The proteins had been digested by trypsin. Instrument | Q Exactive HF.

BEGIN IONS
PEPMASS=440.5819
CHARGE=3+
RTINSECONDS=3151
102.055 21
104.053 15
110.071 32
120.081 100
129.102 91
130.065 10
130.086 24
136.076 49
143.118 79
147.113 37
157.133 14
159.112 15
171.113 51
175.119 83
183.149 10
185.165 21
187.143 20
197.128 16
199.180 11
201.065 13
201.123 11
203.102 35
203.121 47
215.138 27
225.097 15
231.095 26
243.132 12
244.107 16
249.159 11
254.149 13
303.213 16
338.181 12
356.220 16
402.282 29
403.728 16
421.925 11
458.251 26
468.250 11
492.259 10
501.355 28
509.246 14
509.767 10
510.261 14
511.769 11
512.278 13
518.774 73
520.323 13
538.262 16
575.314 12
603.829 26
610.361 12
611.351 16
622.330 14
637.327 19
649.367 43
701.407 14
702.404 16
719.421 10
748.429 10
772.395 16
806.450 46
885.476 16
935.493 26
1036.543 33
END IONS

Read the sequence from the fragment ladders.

Charge 3+ and m/z 440.5819 put the neutral mass of the precursor at 1318.724 Da.

Beginning at water plus a proton (19.018), read the y ions from the C-terminus:
y1 175.119: +156.101 = R
y2 303.213: +128.094 = K
y3 402.282: +99.069 = V
y4 501.355: +99.073 = V
y? 719.421: +218.066 = a mass that would fit A + M(+15.99), or M + S
y? 806.450: +87.029 = S
y? 935.493: +129.043 = E
y? 1036.543: +101.050 = T
Subtract the last y ion from the whole peptide (MH+): 283.19 = residues left unassigned

That gives (283.19 Da)TES(218.066 Da)VVKR; these steps do not settle the rest.

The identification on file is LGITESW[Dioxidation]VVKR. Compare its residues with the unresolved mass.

Gap 283.19 -> LGI (283.190)
Gap 218.066 -> W[Dioxidation] (218.069)
The whole peptide comes to 1318.725 Da, against 1318.724 measured.

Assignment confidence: 90%
Peak assignments: immonium E (102.055); a2 (143.118); b2 (171.113); y1 (175.119); y2 (303.213); y3 (402.282); y6^2 (403.728); y7^2 (468.250); y4 (501.355); y8-H2O^2 (509.767); y8-NH3^2 (510.261); y8^2 (518.774); y9^2 (575.314); y10^2 (603.829); y5 (719.421); y6 (806.450); y7 (935.493); y8 (1036.543)